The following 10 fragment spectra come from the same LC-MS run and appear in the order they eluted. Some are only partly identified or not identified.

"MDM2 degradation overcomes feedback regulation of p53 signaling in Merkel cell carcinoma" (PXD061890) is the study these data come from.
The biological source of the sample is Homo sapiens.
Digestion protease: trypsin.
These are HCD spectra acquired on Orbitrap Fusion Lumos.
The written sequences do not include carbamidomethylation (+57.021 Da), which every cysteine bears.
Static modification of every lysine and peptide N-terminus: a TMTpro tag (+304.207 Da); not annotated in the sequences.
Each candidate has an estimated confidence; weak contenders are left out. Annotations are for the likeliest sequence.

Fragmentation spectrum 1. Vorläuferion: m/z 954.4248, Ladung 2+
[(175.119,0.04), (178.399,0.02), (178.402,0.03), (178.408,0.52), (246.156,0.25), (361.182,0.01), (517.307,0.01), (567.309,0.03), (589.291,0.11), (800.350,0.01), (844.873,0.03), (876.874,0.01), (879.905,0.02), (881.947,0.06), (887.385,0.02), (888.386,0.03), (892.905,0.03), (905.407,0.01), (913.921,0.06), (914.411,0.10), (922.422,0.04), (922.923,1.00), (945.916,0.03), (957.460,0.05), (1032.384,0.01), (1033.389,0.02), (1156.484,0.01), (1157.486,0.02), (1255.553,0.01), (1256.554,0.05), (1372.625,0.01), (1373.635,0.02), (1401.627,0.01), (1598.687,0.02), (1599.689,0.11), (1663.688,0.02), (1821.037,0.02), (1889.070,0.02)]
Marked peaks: 175.119 = y1, 246.156 = y2, 361.182 = y3, 589.291 = b2, 957.460 = b6, 887.385 = y8-64, 1156.484 = y11-64, 1255.553 = y12-64, 1598.687 = b12-64, 922.422 = prec-64^2+, 945.916 = prec-17^2+, 1157.486 = y11-64 iso1
Top candidate: FDVPGDENAEM[+15.9949]DAR plus a sodium ion in place of a proton (+21.982 Da), site not determined
P(correct): 0.40

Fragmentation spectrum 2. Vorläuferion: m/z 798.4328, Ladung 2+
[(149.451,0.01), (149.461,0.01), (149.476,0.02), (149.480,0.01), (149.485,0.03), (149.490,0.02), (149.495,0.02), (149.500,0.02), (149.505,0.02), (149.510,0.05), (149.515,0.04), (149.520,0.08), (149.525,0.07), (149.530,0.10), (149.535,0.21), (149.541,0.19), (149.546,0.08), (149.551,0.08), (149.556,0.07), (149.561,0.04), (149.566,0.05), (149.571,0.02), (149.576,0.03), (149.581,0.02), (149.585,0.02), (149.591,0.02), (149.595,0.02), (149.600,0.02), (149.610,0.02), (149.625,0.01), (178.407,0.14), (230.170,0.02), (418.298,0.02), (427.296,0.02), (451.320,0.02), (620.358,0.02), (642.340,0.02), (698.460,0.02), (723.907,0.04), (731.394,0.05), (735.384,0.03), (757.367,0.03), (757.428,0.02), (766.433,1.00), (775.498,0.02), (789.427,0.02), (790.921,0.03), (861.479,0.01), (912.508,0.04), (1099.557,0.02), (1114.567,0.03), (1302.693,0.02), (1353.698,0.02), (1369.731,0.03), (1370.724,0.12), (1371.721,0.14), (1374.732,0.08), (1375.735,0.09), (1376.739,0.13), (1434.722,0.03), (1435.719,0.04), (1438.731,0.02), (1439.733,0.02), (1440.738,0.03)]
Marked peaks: 451.320 = y1, 418.298 = b1, 620.358 = b3, 757.367 = b4, 775.498 = y4-64, 912.508 = y5-64, 1114.567 = y7-64, 766.433 = prec-64^2+, 789.427 = prec-18^2+
Top candidate: ISDDLM[+15.9949]QK + a sodium ion in place of a proton (+21.982 Da) (site open)
P(correct): 0.35

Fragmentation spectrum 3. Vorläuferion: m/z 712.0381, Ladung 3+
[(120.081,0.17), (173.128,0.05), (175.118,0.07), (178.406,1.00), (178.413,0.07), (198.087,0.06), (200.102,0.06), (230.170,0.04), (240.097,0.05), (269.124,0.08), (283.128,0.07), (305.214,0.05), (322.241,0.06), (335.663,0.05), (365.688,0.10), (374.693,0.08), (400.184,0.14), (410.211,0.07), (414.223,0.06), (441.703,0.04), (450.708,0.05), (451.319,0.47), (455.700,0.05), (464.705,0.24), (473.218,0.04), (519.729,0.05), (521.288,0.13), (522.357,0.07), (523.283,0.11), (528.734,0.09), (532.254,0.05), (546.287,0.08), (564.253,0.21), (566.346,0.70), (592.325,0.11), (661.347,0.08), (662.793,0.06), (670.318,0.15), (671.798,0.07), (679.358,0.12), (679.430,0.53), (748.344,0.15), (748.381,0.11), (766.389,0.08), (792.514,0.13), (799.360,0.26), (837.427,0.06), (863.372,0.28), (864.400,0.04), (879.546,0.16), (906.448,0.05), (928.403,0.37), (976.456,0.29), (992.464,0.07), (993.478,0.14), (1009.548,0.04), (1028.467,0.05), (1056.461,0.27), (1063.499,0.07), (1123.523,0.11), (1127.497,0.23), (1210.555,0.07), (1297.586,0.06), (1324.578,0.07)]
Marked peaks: 451.319 = y1, 566.346 = y2, 679.430 = y3, 792.514 = y4, 879.546 = y5, 523.283 = b1, 670.318 = b2, 799.360 = b3, 928.403 = b4, 1056.461 = b5, 1127.497 = b6, 864.400 = b4-64, 992.464 = b5-64, 1063.499 = b6-64, 1324.578 = b8-18, 1028.467 = a5, 305.214 = intact tag
Top candidate: W[+31.9898]M[+15.9949]EEQAQSLIDK
P(correct): 0.90
Calculated mass: 2133.0909 Da

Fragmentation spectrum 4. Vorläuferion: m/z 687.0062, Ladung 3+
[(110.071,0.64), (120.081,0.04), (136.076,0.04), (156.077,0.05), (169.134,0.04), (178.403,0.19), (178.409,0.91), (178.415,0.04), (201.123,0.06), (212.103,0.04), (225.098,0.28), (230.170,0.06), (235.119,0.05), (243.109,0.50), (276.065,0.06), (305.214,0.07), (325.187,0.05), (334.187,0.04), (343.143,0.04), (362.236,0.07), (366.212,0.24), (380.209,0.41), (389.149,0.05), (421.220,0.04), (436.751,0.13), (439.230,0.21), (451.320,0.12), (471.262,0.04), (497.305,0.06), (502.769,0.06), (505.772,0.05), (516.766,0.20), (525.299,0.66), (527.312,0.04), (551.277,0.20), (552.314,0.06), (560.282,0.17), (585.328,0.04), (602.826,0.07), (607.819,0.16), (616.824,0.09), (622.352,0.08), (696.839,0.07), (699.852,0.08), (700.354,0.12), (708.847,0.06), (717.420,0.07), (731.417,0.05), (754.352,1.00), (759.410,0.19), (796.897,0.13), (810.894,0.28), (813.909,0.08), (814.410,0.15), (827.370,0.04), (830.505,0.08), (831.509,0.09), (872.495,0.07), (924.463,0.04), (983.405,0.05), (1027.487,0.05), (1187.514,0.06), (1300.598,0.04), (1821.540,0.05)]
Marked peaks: 243.109 = y2, 439.230 = y4, 552.314 = y5, 827.370 = y7, 1027.487 = y9, 1187.514 = y10, 1300.598 = y11, 362.236 = b1, 525.299 = b2, 622.352 = b3, 759.410 = b4, 380.209 = b4^2+, 872.495 = b5, 436.751 = b5^2+, 516.766 = b6^2+, 560.282 = b7^2+, 616.824 = b8^2+, 696.839 = b9^2+, 754.352 = b10^2+, 810.894 = b11^2+, 225.098 = y2-18, 421.220 = y4-18, 551.277 = b7-18^2+, 607.819 = b8-18^2+, 497.305 = a2, 731.417 = a4, 201.123 = SI internal, 235.119 = PH internal, 276.065 = CD internal, 334.187 = PVH internal, 389.149 = ICD internal, 110.071 = Imm-H, 136.076 = Imm-Y, 305.214 = intact tag
Top candidate: GYPHLCSICDLPVHS
P(correct): 0.99
Calculated mass: 2057.9988 Da; Peptide ends: one end was not made by the enzyme

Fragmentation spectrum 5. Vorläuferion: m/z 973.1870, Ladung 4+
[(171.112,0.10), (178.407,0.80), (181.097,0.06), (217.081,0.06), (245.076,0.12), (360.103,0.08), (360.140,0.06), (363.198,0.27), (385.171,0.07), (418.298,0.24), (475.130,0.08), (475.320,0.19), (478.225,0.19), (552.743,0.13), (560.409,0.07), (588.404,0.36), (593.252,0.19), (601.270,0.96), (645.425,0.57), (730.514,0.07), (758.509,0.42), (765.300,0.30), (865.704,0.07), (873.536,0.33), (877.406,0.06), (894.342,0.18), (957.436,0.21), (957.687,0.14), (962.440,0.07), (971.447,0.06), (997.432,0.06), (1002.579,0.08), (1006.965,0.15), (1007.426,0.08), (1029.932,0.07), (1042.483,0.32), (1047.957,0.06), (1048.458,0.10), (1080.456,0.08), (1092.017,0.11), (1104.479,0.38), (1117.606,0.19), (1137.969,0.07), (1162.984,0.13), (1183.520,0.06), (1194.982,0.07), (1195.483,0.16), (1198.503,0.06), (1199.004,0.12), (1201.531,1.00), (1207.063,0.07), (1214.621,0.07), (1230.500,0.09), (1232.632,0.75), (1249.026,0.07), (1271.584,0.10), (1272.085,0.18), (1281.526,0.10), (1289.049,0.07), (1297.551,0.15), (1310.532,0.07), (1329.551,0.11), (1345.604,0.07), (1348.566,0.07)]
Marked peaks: 363.198 = y3, 478.225 = y4, 593.252 = y5, 765.300 = y7, 894.342 = y8, 1007.426 = y9, 1104.479 = y10, 552.743 = y10^2+, 1201.531 = y11, 601.270 = y11^2+, 1348.566 = y12, 1194.982 = y22^2+, 1230.500 = y23^2+, 1329.551 = y25^2+, 418.298 = b1, 475.320 = b2, 588.404 = b3, 645.425 = b4, 758.509 = b5, 873.536 = b6, 1002.579 = b7, 1117.606 = b8, 1232.632 = b9, 1183.520 = y11-18, 1162.984 = y22-64^2+, 1198.503 = y23-64^2+, 1297.551 = y25-64^2+, 1214.621 = b9-18, 560.409 = a3, 730.514 = a5, 171.112 = GL internal, 217.081 = DT internal, 245.076 = DE internal, 360.103 = DED internal, 360.140 = TEE internal, 385.171 = DPTA internal, 475.130 = DEDD internal, 1195.483 = y22^2+ iso1, 1199.004 = y23-64^2+ iso1
Top candidate: LGLGIDEDDPTADDTSAAVTEEM[+15.9949]PPLEGDDDTSR plus a sodium ion in place of a proton (+21.982 Da), site not determined
P(correct): 0.90

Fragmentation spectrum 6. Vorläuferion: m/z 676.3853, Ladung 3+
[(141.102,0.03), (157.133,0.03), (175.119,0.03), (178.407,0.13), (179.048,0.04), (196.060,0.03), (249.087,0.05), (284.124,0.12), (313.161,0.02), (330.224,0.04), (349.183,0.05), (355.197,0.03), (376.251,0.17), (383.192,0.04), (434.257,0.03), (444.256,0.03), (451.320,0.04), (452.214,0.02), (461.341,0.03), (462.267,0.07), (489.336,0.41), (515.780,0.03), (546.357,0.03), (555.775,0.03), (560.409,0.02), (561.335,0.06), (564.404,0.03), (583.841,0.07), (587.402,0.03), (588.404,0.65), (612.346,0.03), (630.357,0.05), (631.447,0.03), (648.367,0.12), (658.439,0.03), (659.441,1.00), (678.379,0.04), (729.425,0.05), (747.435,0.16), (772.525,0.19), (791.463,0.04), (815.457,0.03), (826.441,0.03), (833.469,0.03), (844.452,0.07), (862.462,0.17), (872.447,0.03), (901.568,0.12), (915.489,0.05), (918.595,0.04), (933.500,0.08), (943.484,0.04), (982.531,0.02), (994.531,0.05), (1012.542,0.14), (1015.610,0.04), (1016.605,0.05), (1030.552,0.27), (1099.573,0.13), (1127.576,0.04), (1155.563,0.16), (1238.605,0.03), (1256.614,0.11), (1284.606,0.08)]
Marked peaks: -
Top candidate: unknown

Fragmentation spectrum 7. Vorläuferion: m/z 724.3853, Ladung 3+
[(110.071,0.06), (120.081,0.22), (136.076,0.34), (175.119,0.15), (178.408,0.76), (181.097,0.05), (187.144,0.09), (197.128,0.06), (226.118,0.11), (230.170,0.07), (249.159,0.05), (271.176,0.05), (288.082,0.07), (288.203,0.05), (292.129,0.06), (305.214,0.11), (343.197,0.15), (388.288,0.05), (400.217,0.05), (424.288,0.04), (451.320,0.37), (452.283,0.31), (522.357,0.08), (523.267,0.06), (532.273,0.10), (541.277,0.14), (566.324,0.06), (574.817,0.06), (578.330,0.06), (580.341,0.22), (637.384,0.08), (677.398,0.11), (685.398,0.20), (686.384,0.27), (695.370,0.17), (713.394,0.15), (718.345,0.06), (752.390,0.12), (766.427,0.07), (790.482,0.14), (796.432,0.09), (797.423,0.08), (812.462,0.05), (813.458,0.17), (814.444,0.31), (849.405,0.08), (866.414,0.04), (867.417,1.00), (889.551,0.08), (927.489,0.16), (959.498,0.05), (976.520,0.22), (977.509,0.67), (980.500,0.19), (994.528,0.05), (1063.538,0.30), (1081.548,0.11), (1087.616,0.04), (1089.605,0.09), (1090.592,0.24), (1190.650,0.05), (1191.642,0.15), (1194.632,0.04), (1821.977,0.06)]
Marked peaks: 175.119 = y1, 288.203 = y2, 686.384 = y6, 814.444 = y7, 977.509 = y8, 1090.592 = y9, 1191.642 = y10, 452.283 = b1, 580.341 = b2, 695.370 = b3, 752.390 = b4, 867.417 = b5, 980.500 = b6, 1081.548 = b7, 1194.632 = b8, 271.176 = y2-17, 796.432 = y7-18, 797.423 = y7-17, 959.498 = y8-18, 849.405 = b5-18, 1063.538 = b7-18, 424.288 = a1, 288.082 = DGD internal, 292.129 = YQ internal, 120.081 = Imm-F, 136.076 = Imm-Y, 305.214 = intact tag
Top candidate: FQDGDLTLYQSN[-17.0265]TILR
P(correct): 0.65

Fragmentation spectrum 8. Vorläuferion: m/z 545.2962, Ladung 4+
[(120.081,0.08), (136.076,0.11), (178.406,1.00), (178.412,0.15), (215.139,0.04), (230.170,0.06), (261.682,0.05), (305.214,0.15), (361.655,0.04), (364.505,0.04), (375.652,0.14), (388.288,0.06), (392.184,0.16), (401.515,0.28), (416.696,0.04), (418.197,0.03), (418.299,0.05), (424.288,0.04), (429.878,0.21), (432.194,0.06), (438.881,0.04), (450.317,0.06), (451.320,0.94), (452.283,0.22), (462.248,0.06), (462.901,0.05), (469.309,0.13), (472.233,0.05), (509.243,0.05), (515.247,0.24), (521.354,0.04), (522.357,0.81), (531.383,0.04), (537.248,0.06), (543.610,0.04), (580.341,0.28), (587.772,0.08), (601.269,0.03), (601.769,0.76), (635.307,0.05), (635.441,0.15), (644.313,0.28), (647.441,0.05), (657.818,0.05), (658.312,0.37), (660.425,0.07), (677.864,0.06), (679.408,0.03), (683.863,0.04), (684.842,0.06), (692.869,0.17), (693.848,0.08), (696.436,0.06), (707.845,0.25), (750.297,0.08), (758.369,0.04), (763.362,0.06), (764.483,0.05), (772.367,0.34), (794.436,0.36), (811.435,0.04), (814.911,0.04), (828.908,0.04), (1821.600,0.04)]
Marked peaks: 451.320 = y1, 522.357 = y2, 261.682 = y2^2+, 635.441 = y3, 764.483 = y4, 692.869 = y10^2+, 452.283 = b1, 580.341 = b2, 679.408 = b3, 794.436 = b4, 683.863 = y10-18^2+, 424.288 = a1, 120.081 = Imm-F, 305.214 = intact tag
Top candidate: FQVDPSGEIVELAK plus a calcium ion in place of two protons (+37.947 Da), site not determined
P(correct): 0.90

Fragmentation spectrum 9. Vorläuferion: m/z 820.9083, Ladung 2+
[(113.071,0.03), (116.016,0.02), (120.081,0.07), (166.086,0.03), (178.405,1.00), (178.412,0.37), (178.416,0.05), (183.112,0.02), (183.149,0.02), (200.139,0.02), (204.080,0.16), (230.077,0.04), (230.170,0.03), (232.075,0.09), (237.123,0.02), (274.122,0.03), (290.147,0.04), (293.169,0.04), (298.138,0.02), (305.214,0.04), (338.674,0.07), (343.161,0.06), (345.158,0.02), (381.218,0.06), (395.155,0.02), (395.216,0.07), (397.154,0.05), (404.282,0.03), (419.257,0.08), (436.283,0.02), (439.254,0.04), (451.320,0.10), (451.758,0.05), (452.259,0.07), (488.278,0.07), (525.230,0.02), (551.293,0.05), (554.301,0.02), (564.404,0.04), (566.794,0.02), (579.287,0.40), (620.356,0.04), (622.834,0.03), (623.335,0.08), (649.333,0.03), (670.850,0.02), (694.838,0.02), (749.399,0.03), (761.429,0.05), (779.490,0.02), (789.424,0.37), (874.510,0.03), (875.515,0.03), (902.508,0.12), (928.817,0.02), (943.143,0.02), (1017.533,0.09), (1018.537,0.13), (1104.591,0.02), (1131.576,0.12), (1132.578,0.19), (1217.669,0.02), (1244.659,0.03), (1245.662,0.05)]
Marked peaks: 166.086 = y1, 237.123 = y2, 397.154 = y3, 419.257 = b1, 579.287 = b2, 789.424 = b4, 902.508 = b5, 1017.533 = b6, 1131.576 = b7, 1244.659 = b8, 551.293 = a2, 761.429 = a4, 874.510 = a5, 343.161 = IDN internal, 345.158 = ICA internal, 439.254 = PLID internal, 120.081 = Imm-F, 305.214 = intact tag
Top candidate: NCPLIDNICAF
P(correct): 0.99
Calculated mass: 1639.8023 Da; Peptide ends: one end was not made by the enzyme

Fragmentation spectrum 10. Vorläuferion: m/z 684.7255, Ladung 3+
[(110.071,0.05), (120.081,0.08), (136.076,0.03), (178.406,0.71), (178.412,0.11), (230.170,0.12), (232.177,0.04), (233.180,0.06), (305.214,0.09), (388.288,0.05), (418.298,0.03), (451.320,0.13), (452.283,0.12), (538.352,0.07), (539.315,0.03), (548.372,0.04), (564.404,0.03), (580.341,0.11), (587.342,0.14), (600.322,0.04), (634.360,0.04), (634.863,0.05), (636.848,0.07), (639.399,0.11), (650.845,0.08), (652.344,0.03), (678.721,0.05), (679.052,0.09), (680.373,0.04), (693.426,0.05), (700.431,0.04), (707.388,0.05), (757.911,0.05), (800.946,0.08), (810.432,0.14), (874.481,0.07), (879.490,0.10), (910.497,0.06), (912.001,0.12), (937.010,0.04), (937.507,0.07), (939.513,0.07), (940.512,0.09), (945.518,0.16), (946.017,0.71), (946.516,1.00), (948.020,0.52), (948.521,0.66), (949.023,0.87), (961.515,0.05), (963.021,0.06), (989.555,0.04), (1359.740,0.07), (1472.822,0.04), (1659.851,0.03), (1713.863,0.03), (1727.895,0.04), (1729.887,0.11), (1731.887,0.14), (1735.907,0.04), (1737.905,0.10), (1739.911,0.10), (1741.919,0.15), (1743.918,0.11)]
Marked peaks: -
Top candidate: unknown